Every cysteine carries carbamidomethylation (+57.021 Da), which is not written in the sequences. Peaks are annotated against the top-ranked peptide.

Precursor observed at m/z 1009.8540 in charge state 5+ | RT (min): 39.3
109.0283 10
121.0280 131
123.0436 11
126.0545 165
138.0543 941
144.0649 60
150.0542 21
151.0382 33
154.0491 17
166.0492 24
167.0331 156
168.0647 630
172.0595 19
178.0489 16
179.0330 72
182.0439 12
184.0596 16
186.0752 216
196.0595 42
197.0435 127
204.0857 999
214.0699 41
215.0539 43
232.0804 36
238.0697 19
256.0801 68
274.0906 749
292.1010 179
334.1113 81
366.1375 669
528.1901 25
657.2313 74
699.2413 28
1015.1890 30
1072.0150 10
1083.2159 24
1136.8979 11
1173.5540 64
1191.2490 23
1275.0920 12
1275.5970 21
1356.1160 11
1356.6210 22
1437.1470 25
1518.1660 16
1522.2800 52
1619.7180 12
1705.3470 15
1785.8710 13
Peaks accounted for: no ion series assigned
Candidates, best first: not identified

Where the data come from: Species: Equus caballus. Digestion: trypsin. Data acquired on Q Exactive.